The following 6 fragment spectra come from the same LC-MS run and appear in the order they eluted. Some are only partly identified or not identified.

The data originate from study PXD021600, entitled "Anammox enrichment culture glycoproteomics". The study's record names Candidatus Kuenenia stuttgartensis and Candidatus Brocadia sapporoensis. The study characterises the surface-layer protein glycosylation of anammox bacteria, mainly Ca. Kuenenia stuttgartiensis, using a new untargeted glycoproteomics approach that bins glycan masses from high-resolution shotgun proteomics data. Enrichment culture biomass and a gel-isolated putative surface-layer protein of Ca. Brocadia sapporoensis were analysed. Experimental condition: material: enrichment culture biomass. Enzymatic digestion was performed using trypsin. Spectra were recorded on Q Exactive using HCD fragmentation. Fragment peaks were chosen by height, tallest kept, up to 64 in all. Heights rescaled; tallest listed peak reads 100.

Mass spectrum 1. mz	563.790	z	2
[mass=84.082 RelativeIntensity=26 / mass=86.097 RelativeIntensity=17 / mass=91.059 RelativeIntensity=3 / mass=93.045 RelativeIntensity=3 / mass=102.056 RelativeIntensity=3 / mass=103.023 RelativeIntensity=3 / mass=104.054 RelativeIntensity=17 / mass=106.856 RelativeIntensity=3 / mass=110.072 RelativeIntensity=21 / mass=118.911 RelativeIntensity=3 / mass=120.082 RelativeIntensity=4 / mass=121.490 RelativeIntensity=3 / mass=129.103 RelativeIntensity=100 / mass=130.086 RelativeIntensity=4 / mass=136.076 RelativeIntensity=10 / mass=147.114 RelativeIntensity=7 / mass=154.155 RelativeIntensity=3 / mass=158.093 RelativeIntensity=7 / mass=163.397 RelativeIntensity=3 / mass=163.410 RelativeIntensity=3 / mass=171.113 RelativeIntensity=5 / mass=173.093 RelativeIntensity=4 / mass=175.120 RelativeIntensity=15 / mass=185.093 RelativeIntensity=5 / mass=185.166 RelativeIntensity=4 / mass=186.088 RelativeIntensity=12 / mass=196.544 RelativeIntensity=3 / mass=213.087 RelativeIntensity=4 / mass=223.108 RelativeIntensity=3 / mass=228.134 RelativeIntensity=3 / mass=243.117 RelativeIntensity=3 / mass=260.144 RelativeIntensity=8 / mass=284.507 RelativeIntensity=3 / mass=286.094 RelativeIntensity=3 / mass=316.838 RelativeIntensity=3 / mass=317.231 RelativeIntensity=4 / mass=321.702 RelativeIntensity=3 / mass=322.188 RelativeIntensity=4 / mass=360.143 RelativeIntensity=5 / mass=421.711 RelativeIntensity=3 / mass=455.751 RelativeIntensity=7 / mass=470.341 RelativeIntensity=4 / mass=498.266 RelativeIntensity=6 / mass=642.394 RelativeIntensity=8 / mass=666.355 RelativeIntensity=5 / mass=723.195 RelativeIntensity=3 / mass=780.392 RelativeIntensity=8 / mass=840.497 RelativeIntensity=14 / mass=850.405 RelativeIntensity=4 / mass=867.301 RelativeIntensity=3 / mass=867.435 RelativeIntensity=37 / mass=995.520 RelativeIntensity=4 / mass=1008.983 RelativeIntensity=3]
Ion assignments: 175.120 [y1]; 666.355 [y5]; 780.392 [y6]; 867.435 [y7]; 995.520 [y8]; 498.266 [y8++]; 260.144 [b2]; 158.093 [y1-NH3]; 850.405 [y7-NH3]; 243.117 [b2-NH3]; 84.082 [K-NH3 immonium]; 86.097 [L/I immonium]; 104.054 [M immonium]; 136.076 [Y immonium]
Possible peptides:
* MKSNTNYLR (0.90)
Mods: none
Formula: C47H79N15O15S
Cleavages seen: 5 of 8

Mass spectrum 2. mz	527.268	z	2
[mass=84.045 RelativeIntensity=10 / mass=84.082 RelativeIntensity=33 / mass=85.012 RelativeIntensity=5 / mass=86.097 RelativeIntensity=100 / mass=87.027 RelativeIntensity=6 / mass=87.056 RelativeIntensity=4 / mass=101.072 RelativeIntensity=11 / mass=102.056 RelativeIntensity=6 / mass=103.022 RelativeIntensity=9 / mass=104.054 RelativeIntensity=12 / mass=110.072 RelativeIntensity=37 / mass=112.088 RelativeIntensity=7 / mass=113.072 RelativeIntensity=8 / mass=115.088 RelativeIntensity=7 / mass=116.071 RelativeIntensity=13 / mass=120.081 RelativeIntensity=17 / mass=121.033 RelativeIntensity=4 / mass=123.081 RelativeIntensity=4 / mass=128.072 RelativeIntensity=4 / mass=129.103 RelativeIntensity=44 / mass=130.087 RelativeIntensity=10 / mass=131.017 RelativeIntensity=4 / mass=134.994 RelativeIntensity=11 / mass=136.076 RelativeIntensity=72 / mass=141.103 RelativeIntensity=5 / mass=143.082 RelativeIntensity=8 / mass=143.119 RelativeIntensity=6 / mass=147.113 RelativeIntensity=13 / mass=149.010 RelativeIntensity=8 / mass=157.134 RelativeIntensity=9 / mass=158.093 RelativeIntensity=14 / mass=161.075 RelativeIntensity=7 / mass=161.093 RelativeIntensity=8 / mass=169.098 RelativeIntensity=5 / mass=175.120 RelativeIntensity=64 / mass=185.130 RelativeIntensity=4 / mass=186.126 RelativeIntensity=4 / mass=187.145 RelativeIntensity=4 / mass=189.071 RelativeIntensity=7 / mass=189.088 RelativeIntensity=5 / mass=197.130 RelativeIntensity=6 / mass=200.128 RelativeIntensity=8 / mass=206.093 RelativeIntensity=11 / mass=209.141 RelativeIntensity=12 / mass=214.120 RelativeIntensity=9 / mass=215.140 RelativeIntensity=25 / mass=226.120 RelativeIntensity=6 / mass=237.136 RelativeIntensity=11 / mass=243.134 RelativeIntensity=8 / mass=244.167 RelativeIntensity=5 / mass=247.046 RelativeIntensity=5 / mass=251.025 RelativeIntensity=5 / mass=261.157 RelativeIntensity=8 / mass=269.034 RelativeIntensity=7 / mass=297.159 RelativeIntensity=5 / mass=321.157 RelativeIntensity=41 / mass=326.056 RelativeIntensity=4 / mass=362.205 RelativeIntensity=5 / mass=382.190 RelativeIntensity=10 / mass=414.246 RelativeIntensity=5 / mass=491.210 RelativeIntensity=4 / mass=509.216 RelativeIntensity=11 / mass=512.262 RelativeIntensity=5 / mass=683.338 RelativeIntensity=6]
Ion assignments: 147.113 [y1]; 261.157 [y2]; 362.205 [y3]; 683.338 [y6]; 243.134 [b2]; 129.103 [y1-H2O]; 130.087 [y1-NH3]; 215.140 [a2]; 84.045 [E-H2O immonium]; 84.082 [K-NH3 immonium]; 86.097 [L/I immonium]; 87.056 [N immonium]; 101.072 [Q immonium]; 102.056 [E immonium]; 120.081 [F immonium]
Possible peptides:
* IEQSSFTNK (0.75)

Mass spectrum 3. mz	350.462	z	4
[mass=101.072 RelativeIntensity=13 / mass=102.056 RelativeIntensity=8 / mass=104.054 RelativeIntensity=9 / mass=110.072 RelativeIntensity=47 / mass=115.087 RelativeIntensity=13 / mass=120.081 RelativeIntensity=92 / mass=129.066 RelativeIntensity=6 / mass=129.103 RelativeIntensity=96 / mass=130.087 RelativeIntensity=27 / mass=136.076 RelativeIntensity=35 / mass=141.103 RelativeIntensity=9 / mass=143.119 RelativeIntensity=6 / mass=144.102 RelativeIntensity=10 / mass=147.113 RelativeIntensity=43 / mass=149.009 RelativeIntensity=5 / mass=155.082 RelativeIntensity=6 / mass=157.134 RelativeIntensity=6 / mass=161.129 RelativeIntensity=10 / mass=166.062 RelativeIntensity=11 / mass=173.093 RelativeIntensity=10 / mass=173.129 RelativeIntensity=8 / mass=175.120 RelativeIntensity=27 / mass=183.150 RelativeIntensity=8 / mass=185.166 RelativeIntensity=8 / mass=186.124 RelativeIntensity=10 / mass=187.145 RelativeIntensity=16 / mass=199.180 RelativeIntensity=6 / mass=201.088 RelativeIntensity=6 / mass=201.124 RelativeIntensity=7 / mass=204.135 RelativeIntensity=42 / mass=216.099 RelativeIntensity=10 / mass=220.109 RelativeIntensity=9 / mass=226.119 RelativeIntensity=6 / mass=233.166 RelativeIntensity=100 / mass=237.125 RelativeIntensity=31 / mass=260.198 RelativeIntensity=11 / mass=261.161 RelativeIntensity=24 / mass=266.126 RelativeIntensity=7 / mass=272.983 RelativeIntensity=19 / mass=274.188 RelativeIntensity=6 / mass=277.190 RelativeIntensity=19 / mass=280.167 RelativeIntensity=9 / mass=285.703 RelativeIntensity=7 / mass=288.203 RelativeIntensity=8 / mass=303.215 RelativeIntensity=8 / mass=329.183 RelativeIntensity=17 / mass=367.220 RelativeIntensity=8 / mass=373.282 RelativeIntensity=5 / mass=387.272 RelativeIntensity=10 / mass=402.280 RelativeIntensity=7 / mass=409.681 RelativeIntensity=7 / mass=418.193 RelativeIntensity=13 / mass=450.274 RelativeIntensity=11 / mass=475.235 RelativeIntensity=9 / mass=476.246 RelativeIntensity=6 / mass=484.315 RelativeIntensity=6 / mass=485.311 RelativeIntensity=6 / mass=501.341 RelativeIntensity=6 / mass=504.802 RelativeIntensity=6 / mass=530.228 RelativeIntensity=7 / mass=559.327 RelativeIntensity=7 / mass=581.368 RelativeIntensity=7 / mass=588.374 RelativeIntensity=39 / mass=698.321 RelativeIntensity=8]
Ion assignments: 175.120 [y1]; 303.215 [y2]; 402.280 [y3]; 504.802 [y8++]; 101.072 [Q immonium]; 110.072 [H immonium]; 136.076 [Y immonium]
Possible peptides:
* VYKHQLDLVKR (0.40)

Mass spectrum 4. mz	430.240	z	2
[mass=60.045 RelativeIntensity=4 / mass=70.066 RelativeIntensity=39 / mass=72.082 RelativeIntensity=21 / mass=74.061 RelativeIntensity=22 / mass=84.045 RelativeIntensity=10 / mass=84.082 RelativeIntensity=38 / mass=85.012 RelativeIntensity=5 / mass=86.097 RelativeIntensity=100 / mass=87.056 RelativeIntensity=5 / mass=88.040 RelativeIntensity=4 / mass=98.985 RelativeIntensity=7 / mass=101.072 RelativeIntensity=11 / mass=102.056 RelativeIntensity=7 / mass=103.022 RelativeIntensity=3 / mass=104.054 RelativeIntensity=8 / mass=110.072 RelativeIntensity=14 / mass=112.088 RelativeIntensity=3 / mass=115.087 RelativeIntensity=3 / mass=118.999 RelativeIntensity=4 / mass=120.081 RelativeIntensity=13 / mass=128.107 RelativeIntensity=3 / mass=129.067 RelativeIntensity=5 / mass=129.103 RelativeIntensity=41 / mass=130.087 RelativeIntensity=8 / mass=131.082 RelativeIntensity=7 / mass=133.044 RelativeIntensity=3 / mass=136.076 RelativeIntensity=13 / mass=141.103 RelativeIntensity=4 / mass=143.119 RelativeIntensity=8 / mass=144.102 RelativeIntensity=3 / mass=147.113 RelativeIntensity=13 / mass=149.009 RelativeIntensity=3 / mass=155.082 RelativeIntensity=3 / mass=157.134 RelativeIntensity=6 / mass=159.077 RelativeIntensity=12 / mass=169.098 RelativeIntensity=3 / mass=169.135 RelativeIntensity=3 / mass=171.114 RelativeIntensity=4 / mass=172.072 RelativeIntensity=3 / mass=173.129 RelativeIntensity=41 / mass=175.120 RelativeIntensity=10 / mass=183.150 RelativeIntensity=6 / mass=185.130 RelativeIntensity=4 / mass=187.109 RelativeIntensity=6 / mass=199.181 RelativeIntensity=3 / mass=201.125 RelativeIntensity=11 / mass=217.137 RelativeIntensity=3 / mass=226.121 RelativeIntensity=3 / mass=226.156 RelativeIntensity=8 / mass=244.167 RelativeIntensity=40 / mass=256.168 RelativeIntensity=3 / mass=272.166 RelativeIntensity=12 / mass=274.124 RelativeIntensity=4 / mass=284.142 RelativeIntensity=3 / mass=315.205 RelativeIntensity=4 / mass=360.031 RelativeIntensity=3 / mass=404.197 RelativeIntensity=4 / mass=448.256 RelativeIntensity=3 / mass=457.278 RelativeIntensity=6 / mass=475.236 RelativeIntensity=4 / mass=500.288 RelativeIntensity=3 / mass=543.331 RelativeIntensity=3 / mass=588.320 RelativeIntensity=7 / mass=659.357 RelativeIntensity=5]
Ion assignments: 147.113 [y1]; 244.167 [y2]; 315.205 [y3]; 457.278 [y5]; 588.320 [y6]; 159.077 [b2]; 129.103 [y1-H2O]; 130.087 [y1-NH3]; 226.156 [y2-H2O]; 74.061 [a1]; 131.082 [a2]; 274.124 [int MAA]; 70.066 [P immonium]; 84.082 [K-NH3 immonium]; 86.097 [L/I immonium]; 104.054 [M immonium]
Possible peptides:
* TGLMAAAPK (0.90)
* SIAIAC(cam)PK (0.10)
Another sequence also explains some of the peaks.
Mods: none
Formula: C37H66N10O11S
Cleavages seen: 6 of 8

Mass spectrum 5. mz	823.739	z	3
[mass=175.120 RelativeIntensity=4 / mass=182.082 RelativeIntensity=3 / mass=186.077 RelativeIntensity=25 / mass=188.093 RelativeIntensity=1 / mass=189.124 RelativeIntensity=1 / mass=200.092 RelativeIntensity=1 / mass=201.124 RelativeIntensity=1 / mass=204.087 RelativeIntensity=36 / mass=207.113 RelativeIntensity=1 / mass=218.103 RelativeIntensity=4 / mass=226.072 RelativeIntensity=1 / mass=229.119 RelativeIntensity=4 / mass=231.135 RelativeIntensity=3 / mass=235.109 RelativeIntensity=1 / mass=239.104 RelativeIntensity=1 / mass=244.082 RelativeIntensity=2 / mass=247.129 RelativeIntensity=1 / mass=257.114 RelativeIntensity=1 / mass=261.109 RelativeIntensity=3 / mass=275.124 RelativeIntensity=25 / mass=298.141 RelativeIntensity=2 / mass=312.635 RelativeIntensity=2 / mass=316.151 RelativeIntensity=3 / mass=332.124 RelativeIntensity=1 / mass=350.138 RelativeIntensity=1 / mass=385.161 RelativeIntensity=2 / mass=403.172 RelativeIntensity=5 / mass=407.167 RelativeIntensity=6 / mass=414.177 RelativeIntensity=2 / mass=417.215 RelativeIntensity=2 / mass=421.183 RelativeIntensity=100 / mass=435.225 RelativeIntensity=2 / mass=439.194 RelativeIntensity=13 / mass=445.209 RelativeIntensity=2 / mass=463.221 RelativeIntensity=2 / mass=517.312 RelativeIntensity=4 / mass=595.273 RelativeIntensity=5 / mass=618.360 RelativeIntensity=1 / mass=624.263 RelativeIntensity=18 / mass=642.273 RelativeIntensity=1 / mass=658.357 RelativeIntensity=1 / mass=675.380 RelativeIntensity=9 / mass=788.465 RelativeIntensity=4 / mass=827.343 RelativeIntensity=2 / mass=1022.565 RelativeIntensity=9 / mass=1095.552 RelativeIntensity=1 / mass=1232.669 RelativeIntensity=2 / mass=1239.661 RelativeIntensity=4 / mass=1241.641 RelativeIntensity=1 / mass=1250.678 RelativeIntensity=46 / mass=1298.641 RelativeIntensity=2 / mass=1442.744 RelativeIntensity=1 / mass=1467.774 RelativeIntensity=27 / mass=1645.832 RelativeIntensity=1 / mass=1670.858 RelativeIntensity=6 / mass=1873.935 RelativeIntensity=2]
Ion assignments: no assignments
Possible peptides: no confident match

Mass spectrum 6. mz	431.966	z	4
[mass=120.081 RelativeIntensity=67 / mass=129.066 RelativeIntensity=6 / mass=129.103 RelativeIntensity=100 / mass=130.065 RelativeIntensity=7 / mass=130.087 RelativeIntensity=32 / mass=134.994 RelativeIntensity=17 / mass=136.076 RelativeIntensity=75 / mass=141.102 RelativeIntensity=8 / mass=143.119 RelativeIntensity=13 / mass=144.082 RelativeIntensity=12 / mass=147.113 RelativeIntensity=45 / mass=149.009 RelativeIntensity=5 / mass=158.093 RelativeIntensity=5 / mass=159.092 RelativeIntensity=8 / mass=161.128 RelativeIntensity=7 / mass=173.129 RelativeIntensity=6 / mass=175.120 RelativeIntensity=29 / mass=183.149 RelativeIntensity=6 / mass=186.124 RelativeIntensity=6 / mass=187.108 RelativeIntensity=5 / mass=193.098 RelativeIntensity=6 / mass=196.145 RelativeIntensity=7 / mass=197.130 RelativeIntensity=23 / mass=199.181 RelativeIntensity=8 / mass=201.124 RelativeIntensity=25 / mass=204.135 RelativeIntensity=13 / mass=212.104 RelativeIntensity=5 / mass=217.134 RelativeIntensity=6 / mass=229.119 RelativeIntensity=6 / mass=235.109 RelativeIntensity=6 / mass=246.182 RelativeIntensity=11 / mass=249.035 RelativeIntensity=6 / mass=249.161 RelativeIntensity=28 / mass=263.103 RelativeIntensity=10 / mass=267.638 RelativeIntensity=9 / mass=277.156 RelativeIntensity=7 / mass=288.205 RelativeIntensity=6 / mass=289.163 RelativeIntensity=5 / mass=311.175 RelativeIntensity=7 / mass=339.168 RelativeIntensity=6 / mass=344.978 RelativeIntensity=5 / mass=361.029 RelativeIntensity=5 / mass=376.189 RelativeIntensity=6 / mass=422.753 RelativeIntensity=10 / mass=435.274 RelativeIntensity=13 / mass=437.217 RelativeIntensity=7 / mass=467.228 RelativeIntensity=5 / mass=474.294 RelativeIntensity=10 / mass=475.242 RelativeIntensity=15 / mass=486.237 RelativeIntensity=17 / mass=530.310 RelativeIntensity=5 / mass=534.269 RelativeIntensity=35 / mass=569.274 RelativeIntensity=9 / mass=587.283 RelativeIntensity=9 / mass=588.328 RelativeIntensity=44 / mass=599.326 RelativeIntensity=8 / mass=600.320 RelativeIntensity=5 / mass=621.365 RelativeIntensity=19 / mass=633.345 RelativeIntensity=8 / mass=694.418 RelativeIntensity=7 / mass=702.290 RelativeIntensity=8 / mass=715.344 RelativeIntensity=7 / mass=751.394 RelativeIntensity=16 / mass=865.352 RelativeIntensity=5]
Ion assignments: 175.120 [y1]; 437.217 [y3]; 534.269 [y4]; 267.638 [y4++]; 633.345 [y5]; 158.093 [y1-NH3]; 587.283 [b9-H2O++]; 120.081 [F immonium]; 136.076 [Y immonium]; 159.092 [W immonium]
Possible peptides:
* VWRDDEYKVPFDR (0.55)